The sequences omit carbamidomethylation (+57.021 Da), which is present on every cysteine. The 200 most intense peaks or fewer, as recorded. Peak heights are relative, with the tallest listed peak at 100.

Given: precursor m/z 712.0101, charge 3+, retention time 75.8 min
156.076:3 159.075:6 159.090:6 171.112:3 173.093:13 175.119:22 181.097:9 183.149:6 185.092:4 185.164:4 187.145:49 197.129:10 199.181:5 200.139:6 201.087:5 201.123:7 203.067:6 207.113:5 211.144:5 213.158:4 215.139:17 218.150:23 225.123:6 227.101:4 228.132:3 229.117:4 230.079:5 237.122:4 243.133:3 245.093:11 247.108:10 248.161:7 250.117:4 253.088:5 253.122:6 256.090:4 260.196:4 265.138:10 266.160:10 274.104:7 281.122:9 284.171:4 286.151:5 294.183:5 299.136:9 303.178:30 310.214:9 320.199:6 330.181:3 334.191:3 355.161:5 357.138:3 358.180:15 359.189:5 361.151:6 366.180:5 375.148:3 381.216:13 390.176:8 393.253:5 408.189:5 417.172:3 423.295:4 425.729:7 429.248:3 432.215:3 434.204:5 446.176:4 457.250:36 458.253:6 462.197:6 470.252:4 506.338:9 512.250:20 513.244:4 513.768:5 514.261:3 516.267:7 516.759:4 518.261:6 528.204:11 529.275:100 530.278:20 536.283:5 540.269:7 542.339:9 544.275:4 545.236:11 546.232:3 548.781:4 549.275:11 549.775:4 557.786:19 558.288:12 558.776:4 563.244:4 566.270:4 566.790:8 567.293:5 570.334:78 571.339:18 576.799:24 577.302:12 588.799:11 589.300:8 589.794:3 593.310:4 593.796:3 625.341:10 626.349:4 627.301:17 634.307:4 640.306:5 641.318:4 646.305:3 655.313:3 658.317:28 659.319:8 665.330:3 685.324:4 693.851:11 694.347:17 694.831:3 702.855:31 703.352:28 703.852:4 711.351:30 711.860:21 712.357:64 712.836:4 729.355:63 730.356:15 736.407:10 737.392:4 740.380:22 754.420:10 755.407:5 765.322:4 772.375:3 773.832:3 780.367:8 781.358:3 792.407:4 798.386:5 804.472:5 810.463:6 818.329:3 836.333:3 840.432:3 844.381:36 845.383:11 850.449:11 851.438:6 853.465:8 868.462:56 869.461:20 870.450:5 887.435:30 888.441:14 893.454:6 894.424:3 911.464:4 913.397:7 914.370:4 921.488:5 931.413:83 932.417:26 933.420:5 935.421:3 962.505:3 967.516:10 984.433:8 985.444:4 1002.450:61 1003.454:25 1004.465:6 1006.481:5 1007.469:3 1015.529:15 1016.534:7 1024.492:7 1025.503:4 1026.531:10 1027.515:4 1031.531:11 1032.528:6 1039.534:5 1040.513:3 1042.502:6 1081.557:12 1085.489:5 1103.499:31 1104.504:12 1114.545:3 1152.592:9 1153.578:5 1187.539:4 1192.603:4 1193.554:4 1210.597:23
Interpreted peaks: 159.08: int. AS | 173.09: int. TA | 175.12: y1 | 181.10: b2-CH4SO | 183.15: int. PI-CO | 185.09: int. PS | 185.16: int. IV-CO | 201.09: int. AE | 203.07: int. SD | 211.14: int. PI | 213.16: int. IV | 227.10: int. EP | 245.09: b2 | 265.14: y4^2 | 274.10: int. ASD | 286.15: y2-NH3 | 294.18: b3-CH4SO | 299.14: int. PSN | 303.18: y2 | 310.21: int. PIV | 330.18: a3 | 355.16: int. PEQ | 358.18: b3 | 393.25: b4-CH4SO | 423.30: int. PIVI | 457.25: b4 | 458.25: b4+i | 462.20: int. PSNY | 506.34: b5-CH4SO | 512.25: y4-NH3 | 529.28: y4 | 530.28: y4+i | 542.34: a5 | 563.24: int. PSNYT | 570.33: b5 | 571.34: b5+i | 640.31: y5-H2O | 658.32: y5 | 659.32: y5+i | 729.36: y6 | 730.36: y6+i | 736.41: b7-H2O | 754.42: b7 | 844.38: y7 | 845.38: y7+i | 850.45: b8-H2O | 851.44: b8-NH3 | 868.46: b8 | 869.46: b8+i | 913.40: y8-H2O | 931.41: y8 | 932.42: y8+i | 933.42: y8+2i | 984.43: y9-H2O | 985.44: y9-H2O+i | 1002.45: y9 | 1003.45: y9+i | 1004.47: y9+2i | 1031.53: b9 | 1032.53: b9+i | 1085.49: y10-H2O | 1103.50: y10 | 1104.50: y10+i
Peptide: M(ox)PIVIPSNYTASDAEPEQR [high]
Modified residues: oxidation on M1
Molecular formula: C91H144N24O33S
Monoisotopic mass: 2133.0048 Da
Precursor mass error: +1.7 ppm
Matched intensity: 50%
Bonds covered: 15 of 18
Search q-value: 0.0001
Neutral mass: 2133.008 Da
Looks chimeric with: TLENNLLSYETK, charge 2, m/z 712.87; its peaks: 215.14: b2 | 248.16: y2 | 540.27: y4 | 627.30: y5 | 740.38: y6 | 853.47: y7 | 967.52: y8 | 1081.56: y9 | 1210.60: y10

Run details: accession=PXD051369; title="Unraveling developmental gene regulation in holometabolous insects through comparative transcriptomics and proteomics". Organism: Bombyx mori. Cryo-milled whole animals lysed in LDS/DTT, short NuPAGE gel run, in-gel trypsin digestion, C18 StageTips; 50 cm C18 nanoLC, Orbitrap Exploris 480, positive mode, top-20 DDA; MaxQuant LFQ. Sample details: material: whole animal; time: pupa, day 3 post-pupation; stage: pupa. Protease: trypsin. Spectra were recorded on Orbitrap Exploris 480 using HCD fragmentation.